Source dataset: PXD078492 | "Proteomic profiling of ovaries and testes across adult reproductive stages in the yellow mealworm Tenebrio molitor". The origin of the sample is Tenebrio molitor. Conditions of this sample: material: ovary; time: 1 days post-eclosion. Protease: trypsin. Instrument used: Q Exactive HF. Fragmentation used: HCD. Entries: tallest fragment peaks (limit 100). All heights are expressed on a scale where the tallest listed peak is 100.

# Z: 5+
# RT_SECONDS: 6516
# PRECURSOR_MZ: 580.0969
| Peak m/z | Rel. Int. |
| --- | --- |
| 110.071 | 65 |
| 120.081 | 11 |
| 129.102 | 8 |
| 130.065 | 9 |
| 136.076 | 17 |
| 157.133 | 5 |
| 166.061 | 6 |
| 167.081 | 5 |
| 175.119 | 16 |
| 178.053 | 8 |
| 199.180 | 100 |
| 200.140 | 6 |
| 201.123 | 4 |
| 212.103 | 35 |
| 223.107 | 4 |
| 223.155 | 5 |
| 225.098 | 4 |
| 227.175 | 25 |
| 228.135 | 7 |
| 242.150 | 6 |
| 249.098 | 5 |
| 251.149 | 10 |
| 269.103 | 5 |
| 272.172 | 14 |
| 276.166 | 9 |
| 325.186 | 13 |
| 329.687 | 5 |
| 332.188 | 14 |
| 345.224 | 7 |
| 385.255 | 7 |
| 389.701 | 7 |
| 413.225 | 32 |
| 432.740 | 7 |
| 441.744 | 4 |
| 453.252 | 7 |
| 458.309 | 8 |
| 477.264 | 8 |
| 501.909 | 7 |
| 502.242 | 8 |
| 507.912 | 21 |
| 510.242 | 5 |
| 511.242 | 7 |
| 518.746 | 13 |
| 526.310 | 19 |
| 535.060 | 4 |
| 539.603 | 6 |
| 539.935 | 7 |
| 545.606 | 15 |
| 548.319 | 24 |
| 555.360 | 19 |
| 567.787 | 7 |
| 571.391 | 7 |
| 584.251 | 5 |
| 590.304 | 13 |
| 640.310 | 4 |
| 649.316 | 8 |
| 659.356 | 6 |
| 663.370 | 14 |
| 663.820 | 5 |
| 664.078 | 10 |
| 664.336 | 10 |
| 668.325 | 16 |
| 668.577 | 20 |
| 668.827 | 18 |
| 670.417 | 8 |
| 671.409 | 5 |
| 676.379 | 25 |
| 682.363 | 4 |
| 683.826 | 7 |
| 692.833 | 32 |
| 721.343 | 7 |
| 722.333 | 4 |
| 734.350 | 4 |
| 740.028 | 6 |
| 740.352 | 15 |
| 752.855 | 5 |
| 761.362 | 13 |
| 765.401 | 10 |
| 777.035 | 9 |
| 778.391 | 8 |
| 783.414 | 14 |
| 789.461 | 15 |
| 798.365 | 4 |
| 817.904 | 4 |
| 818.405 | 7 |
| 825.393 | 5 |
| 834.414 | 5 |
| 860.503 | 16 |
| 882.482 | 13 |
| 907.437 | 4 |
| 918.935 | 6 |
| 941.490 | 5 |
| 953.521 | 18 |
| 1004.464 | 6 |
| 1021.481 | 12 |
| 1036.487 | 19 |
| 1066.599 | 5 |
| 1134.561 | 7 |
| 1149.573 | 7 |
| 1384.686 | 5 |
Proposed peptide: LIPNIQHMLSDIHSYLNEDHIHTR - firm
Mods: none | Error: +1.1 ppm | Bonds covered: 15 of 23 | Order not shown by the fragments: P3-L9, S10-D11
Peak annotations: 110.071 (Imm-H) | 136.076 (Imm-Y) | 175.119 (y1) | 199.180 (a2) | 200.140 (int(NI-28)) | 201.123 (int(LS)) | 212.103 (int(PN)) | 223.155 (int(IH-28)) | 225.098 (int(HS)) | 227.175 (b2) | 228.135 (int(NI)) | 242.150 (int(IQ)) | 251.149 (int(IH)) | 276.166 (y2) | 325.186 (int(IPN)) | 332.188 (y5^2+) | 389.701 (y6^2+) | 413.225 (y3) | 502.242 (y8-18^2+) | 507.912 (y12^3+) | 511.242 (y8^2+) | 526.310 (y4) | 545.606 (y13^3+) | 567.787 (y9^2+) | 590.304 (int(PNIQH)) | 640.310 (y10-18^2+) | 649.316 (y10^2+) | 663.370 (y5) | 683.826 (y11-18^2+) | 692.833 (y11^2+) | 721.343 (int(PNIQHM)) | 752.855 (y12-17^2+) | 761.362 (y12^2+) | 778.391 (y6) | 817.904 (y13^2+) | 818.405 (y13^2+ M+1) | 907.437 (y7) | 918.935 (y15^2+) | 1021.481 (y8) | 1134.561 (y9)